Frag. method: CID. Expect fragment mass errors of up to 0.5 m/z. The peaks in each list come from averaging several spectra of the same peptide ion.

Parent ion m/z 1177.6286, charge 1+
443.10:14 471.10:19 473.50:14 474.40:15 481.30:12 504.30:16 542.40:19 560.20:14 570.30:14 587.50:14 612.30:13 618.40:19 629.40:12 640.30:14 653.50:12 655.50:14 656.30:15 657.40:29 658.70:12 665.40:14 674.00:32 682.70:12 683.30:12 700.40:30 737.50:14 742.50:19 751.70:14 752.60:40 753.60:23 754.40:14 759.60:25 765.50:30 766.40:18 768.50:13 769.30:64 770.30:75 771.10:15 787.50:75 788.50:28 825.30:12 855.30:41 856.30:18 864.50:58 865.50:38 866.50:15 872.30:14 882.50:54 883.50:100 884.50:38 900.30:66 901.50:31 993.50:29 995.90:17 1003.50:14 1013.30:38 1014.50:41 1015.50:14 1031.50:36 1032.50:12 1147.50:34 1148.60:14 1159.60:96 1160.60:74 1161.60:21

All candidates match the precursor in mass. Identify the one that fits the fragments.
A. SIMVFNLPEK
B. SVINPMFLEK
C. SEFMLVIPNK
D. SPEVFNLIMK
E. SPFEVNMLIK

D = SPEVFNLIMK. b and y ions that find a matching peak: 1 for A, 1 for B, 4 for C, 10 for D and 6 for E.

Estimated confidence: 99%
Assignments: parent-H2O at 1159.60, b7 at 787.50, b8 at 900.30, b7-H2O at 769.30, y7 at 864.50, b8-H2O at 882.50, y7+i at 865.50, b9-H2O at 1013.30, b9 at 1031.50, y6 at 765.50, y8 at 993.50, b7+i at 788.50, y5 at 618.40, y6+i at 766.40, y4 at 504.30, b6-H2O at 656.30, a9 at 1003.50, b5 at 560.20, b9+i at 1032.50